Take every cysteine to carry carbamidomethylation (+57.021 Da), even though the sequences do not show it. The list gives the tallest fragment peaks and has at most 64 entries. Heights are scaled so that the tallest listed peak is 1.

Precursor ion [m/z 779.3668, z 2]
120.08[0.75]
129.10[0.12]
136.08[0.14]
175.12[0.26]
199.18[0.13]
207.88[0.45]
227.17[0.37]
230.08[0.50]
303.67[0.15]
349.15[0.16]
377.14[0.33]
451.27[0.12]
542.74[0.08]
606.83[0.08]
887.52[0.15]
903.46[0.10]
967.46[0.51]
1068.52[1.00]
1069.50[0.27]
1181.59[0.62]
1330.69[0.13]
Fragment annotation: 175.12 -> y1, 451.27 -> y3, 967.46 -> y7, 1068.52 -> y8, 1181.59 -> y9, 230.08 -> b3, 377.14 -> b4, 349.15 -> a4, 120.08 -> imm(F), 136.08 -> imm(Y)
Proposed peptide: DGGFLTSNWELYR
Posterior probability: 99%
Modified residues: none | Error: -4.4 ppm | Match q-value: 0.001 | Observed mass: 1556.719 Da

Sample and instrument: Sample from Burkholderia sp. H5.7(2011). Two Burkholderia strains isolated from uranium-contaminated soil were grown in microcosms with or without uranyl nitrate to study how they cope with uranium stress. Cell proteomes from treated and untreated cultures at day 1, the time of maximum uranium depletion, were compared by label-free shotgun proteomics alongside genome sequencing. Sample details: strain: SRS-46; genome: SAMN08567954; material: cells; treatment: uranyl nitrate; dose: 1000 µM uranium; time: 1 day; medium: 4 M medium with 0.04% yeast extract. The sample was digested using trypsin. Instrument used: Q Exactive.